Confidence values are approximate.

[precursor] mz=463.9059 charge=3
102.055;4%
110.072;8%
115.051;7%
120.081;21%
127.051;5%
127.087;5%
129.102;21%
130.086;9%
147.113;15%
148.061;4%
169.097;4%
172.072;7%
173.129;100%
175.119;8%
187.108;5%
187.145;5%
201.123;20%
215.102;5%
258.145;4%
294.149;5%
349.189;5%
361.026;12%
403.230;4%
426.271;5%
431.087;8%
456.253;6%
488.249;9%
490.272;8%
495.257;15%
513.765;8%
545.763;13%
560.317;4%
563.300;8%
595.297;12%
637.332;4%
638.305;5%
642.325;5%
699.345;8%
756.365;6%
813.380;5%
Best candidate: SLVDGNGEKPVM(+15.99)K (confidence 0.99)
PTMs: oxidation on M12 | Monoisotopic mass: 1388.6970 Da | Precursor mass error: -0.8 ppm | Share of listed intensity explained: 64% | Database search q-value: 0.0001 | Protein match: Lymphocyte-specific helicase (Hells, Q60848) | Residues: 98-110 | Protein's organism: Mus musculus
Assignments: y1 at 147.113; y2 at 294.149; y4 at 490.272; y9²⁺ at 488.249; y10²⁺ at 545.763; y11²⁺ at 595.297; b2 at 201.123; y1-H2O at 129.102; y1-NH3 at 130.086; y4-CH4SO at 426.271; y9-CH4SO²⁺ at 456.253; y10-CH4SO²⁺ at 513.765; y11-CH4SO²⁺ at 563.300; a2 at 173.129; GN internal at 172.072; VD-CO internal at 187.108; VD internal at 215.102; EK internal at 258.145; E immonium at 102.055

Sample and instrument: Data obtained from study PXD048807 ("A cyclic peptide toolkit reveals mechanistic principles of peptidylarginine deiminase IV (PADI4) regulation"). Sample organism: Mus musculus. Conditions of this sample: strain: E14 mouse embryonic stem cells; material: cell lysate; genotype: stable expression of human PADI4; extract: cyclic peptide pull-down. Peptides were generated by digestion with trypsin. MS instrument: Q Exactive | fragmentation: HCD.